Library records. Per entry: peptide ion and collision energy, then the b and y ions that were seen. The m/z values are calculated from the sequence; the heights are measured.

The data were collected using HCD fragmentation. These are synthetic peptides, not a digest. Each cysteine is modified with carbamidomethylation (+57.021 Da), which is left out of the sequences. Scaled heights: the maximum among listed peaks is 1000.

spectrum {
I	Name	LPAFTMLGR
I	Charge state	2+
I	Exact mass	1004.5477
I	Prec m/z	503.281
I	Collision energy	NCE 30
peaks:
446.739   1000 (y8++)
795.418   620 (y7)
724.381   460 (y6)
577.313   310 (y5)
892.471   210 (y8)
211.144   130 (b2)
476.265   110 (y4)
282.181   60 (b3)
345.224   50 (y3)
175.119   30 (y1)
232.140   30 (y2)
429.250   20 (b4)
}

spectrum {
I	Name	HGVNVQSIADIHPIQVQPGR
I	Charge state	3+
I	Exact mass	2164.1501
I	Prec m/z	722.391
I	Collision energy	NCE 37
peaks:
894.516   1000 (y8)
195.088   270 (b2)
1021.506   240 (b10)
507.267   190 (b5)
684.379   170 (y6)
329.193   140 (y3)
722.358   120 (b7)
1031.574   120 (y9)
797.463   100 (y7)
294.156   90 (b3)
408.199   90 (b4)
635.326   90 (b6)
556.320   80 (y5)
1134.590   80 (b11)
175.119   60 (y1)
457.252   60 (y4)
447.761   50 (y8++)
516.291   50 (y9++)
1330.723   50 (y12)
636.328   40 (b12++)
835.442   40 (b8)
1144.659   40 (y10)
361.683   30 (b7++)
906.479   30 (b9)
1259.686   30 (y11)
318.167   20 (b6++)
765.923   20 (y14++)
1014.553   20 (y19++)
1530.839   20 (y14)
572.833   10 (y10++)
665.865   10 (y12++)
1271.649   10 (b12)
}

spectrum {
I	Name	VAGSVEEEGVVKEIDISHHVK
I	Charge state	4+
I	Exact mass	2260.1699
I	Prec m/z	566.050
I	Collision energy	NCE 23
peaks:
697.695   1000 (y19+++)
721.374   433 (y20+++)
171.113   256 (b2)
649.678   156 (y17+++)
924.479   144 (y16++)
859.957   100 (y15++)
616.655   67 (y16+++)
678.688   67 (y18+++)
730.915   56 (y13++)
795.436   56 (y14++)
360.711   33 (y6++)
652.870   33 (y11++)
835.442   33 (y7)
974.013   33 (y17++)
228.134   22 (b3)
315.166   22 (b4)
487.612   22 (y13+++)
607.331   22 (y5)
672.673   22 (b19+++)
771.388   22 (b15++)
573.641   11 (y15+++)
}

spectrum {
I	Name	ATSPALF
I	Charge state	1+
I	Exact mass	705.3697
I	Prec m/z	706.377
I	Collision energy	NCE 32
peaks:
447.260   1000 (y4)
279.170   660 (y2)
428.214   400 (b5)
534.292   230 (y5)
357.177   170 (b4)
541.298   160 (b6)
}

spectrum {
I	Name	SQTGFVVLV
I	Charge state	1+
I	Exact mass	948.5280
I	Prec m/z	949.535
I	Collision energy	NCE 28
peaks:
620.304   1000 (b6)
719.372   710 (b7)
521.235   566 (b5)
832.456   303 (b8)
216.098   237 (b2)
374.167   171 (b4)
231.170   145 (y2)
317.146   145 (b3)
429.307   53 (y4)
}

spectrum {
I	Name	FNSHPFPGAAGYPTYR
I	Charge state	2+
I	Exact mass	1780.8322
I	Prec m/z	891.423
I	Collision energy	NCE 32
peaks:
1296.637   1000 (y12)
1052.516   450 (y10)
486.210   240 (b4)
526.762   100 (y10++)
1199.584   100 (y11)
730.331   90 (b6)
536.283   70 (y4)
827.405   60 (y7)
955.442   60 (b9)
175.119   50 (y1)
717.352   50 (y13++)
262.119   40 (b2)
756.367   40 (y6)
583.262   30 (b5)
1246.564   30 (b12)
349.151   20 (b3)
648.822   20 (y12++)
699.346   20 (y5)
760.868   20 (y14++)
817.889   20 (y15++)
898.442   20 (y8)
338.182   10 (y2)
600.296   10 (y11++)
}

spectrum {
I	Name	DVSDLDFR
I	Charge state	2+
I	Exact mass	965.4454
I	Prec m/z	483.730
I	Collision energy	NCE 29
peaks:
752.357   1000 (y6)
322.187   390 (y2)
215.103   210 (b2)
550.298   170 (y4)
665.325   130 (y5)
437.214   70 (y3)
175.119   30 (y1)
302.135   20 (b3)
}

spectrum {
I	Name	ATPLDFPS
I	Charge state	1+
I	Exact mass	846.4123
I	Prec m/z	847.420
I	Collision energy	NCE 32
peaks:
203.103   1000 (y2)
350.171   430 (y3)
675.335   390 (y6)
645.324   210 (b6)
498.256   150 (b5)
270.145   60 (b3)
173.092   50 (b2)
}

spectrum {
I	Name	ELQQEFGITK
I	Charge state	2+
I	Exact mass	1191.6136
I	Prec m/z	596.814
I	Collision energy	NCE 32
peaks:
248.160   1000 (y2)
147.113   760 (y1)
694.377   730 (y6)
565.334   650 (y5)
822.436   570 (y7)
418.266   500 (y4)
950.494   440 (y8)
243.134   280 (b2)
371.193   180 (b3)
}

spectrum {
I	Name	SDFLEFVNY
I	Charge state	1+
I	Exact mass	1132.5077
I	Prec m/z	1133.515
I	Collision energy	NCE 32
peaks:
350.135   1000 (b3)
592.261   620 (b5)
463.219   400 (b4)
739.330   270 (b6)
296.124   250 (y2)
838.398   80 (b7)
203.066   70 (b2)
182.081   40 (y1)
395.193   40 (y3)
}

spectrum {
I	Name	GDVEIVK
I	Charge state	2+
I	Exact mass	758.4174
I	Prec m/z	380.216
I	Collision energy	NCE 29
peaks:
488.308   1000 (y4)
246.181   690 (y2)
587.376   690 (y5)
147.113   660 (y1)
359.265   440 (y3)
173.056   410 (b2)
272.124   100 (b3)
401.167   80 (b4)
294.192   70 (y5++)
702.403   30 (y6)
}

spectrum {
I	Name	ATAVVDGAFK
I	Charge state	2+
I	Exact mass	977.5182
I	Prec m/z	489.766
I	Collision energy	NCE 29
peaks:
636.335   1000 (y6)
806.441   610 (y8)
537.267   580 (y5)
735.404   420 (y7)
173.092   320 (b2)
422.240   220 (y4)
244.129   130 (b3)
294.181   110 (y2)
147.113   90 (y1)
343.198   80 (b4)
365.218   50 (y3)
318.671   30 (y6++)
368.205   30 (y7++)
907.488   20 (y9)
}

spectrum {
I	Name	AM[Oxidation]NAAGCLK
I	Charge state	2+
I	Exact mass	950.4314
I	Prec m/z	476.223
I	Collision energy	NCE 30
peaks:
733.366   1000 (y7)
548.286   570 (y5)
477.249   350 (y4)
219.080   340 (b2)
619.323   320 (y6)
147.113   280 (y1)
333.123   180 (b3)
260.197   140 (y2)
440.704   100 (y8++)
404.160   90 (b4)
420.228   80 (y3)
}